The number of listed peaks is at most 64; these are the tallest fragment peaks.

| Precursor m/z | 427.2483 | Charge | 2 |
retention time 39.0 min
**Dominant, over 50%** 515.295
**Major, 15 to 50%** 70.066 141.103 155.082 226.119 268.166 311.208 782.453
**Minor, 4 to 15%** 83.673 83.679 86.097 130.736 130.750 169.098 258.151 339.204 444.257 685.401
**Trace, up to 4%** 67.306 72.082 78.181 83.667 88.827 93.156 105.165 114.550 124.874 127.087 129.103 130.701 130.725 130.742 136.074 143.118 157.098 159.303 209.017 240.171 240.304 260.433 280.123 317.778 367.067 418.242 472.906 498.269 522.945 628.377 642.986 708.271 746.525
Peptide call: APGLPTARA, probability 0.99
Elemental formula: C37H64N12O11
Mass error: +0.3 ppm
Bonds covered: 5 of 8
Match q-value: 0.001
Protein match: Neudesin (NENF, Q9UMX5)
Residues: 23-31
Neutral mass: 852.482 Da
Stretches of unproven order: T6-A9
Interpreted peaks:
ion	m/z
immonium P	70.066
immonium L/I	86.097
int(PG-CO)	127.087
a2	141.103
int(PG)	155.082
b2	169.098
b3	226.119
y5++	258.151
int(PGL)	268.166
a4	311.208
b4	339.204
y4	418.242
y5-NH3	498.269
y5	515.295
y6	628.377
y7	685.401
y8	782.453

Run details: Organism: Homo sapiens. Conditions of this sample: material: ovarian tumor tissue; clinical group: high-grade serous ovarian carcinoma; extract: MHC class I immunoprecipitated peptides (W6/32). Protease: none. MS/MS acquired on Q Exactive HF.